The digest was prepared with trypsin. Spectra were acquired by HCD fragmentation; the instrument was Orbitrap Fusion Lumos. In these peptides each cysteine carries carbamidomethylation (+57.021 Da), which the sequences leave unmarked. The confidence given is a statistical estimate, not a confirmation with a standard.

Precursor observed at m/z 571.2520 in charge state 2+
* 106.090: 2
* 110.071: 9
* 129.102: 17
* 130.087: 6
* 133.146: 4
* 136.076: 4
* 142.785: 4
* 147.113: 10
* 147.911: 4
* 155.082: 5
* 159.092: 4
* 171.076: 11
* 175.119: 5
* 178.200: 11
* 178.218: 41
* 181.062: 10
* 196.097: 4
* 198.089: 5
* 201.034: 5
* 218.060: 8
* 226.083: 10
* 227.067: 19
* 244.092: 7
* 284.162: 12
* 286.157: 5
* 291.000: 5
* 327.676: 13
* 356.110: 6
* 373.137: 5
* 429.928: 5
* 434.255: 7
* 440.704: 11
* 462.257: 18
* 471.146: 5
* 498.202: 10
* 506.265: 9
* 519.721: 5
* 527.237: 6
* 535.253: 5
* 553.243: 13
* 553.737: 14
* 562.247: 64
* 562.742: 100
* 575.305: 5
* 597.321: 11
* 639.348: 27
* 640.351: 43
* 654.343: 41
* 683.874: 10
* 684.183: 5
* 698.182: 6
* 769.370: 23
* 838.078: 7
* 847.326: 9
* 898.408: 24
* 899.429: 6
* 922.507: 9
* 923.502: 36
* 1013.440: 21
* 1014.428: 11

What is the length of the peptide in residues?
9 residues long.

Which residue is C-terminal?
The residue is lysine (K).

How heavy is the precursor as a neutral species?
Take the m/z, subtract 1.00728, multiply what remains by 2, and you get 1140.489 Da.

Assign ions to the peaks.
y1+ +K	147.113
y3+ +RM	434.255
y4+ +Y	597.321
y5+ +G	654.343
y5++	327.676
y6+ +D	769.370
y7+ +E	898.408
y8+ +D	1013.440
b2+ +QD	244.092
b3+ +E	373.137
b8++	498.202
y1-H2O+	129.102
y1-NH3+	130.087
y7-H2O++	440.704
b2-H2O+	226.083
b2-NH3+	227.067
b3-NH3+	356.110
b7-NH3+	847.326
precursor-H2O++	562.247
precursor-NH3++	562.742
immonium Y	136.076

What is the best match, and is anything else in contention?
- QDEDGYRMK [99%]